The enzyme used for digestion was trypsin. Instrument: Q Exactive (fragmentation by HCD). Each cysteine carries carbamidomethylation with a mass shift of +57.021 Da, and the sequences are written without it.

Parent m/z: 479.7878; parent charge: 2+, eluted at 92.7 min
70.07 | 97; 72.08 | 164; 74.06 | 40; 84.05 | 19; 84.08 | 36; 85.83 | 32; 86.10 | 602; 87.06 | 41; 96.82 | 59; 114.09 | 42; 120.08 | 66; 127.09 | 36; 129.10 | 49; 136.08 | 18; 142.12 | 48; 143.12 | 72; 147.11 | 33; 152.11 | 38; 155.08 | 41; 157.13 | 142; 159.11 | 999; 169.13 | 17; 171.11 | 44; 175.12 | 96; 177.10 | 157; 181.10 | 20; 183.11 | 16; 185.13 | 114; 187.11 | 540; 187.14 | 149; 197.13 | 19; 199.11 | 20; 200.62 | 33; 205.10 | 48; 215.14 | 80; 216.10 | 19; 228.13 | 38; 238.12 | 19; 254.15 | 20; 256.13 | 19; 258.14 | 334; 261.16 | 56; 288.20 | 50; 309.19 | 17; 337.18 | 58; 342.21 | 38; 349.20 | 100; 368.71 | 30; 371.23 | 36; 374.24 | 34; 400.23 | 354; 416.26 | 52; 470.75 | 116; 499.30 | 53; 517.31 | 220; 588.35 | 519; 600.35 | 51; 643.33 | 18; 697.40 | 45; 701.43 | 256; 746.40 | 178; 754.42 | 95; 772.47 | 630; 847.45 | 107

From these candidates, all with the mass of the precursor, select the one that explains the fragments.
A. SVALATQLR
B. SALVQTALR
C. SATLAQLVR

(A)

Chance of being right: 0.99
Fragment annotation: imm V (72.08) | imm T (74.06) | imm Q-NH3 (84.05) | imm L/I (86.10) | int. VA-CO (143.12) | int. AL-CO (157.13) | a2 (159.11) | int. VA (171.11) | y1 (175.12) | int. AL (185.13) | b2 (187.11) | b3 (258.14) | y2 (288.20) | y6-H2O(2+) (342.21) | b4 (371.23) | y3 (416.26) | y4-H2O (499.30) | y4 (517.31) | y5 (588.35) | y6 (701.43) | y7 (772.47)